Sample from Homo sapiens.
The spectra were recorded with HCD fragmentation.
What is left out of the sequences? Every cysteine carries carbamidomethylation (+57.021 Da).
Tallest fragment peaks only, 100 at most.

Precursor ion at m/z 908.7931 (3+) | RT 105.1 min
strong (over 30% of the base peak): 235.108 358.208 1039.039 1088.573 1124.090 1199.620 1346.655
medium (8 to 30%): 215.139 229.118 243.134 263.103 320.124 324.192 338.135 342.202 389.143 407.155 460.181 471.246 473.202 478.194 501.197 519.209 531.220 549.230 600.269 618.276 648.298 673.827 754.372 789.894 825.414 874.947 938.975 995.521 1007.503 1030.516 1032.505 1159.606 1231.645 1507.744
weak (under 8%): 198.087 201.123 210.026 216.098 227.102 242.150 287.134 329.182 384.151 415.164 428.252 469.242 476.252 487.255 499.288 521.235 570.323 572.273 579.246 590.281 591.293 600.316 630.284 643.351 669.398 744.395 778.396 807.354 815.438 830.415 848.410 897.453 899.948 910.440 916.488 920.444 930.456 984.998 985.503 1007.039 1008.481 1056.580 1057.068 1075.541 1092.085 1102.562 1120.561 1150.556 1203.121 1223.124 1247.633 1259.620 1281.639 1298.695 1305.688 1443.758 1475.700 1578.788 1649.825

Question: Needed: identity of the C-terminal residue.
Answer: K, lysine.

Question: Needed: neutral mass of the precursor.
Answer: Applying (m/z − 1.00728) × 3 yields 2723.357 Da.

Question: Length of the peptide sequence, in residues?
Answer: It contains 26 residues.

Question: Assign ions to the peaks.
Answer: 358.208 [y3 +PNK], 487.255 [y4 +E], 1032.505 [y9], 1247.633 [y11 +SK], 1507.744 [y13 +PY], 754.372 [y13^2], 1578.788 [y14 +A], 789.894 [y14^2], 1649.825 [y15 +A], 825.414 [y15^2], 874.947 [y16^2 +V], 995.521 [y18^2 +LQ], 1039.039 [y19^2 +S], 1088.573 [y20^2 +V], 1124.090 [y21^2 +A], 1159.606 [y22^2 +A], 1203.121 [y23^2 +S], 1231.645 [y24^2 +G], 263.103 [b2 +DF], 320.124 [b3 +G], 407.155 [b4 +S], 478.194 [b5 +A], 549.230 [b6 +A], 648.298 [b7 +V], 848.410 [b9 +SL], 1075.541 [b11 +QV], 938.975 [b19^2], 469.242 [y4-H2O], 1007.039 [y19-CH4SO^2], 1030.516 [y19-NH3^2], 1092.085 [y21-CH4SO^2], 1223.124 [y24-NH3^2], 389.143 [b4-H2O], 460.181 [b5-H2O], 531.220 [b6-H2O], 630.284 [b7-H2O], 930.456 [b19-NH3^2], 235.108 [a2], 521.235 [a6], 198.087 [GSA-H2O internal], 201.123 [SL internal], 215.139 [TL internal], 216.098 [GSA internal], 227.102 [EP internal], 242.150 [LQ internal], 243.134 [LE internal], 287.134 [GSAA internal], 329.182 [SLQ internal], 428.252 [VSLQ internal], 476.252 [PYSK internal]

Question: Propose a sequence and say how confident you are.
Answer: DFGSAAVSLQVAAPYSKPSM(+15.99)TLEPNK
Estimated confidence: high

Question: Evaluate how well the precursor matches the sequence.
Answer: Expected m/z 908.7898; deviation +3.6 ppm.

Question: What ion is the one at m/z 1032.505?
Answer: The peak at m/z 1032.505 is y9: the last 9 residues (PSMTLEPNK), charge 1+.

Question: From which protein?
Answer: CD276 antigen (CD276, Q5ZPR3), residues 128 to 153.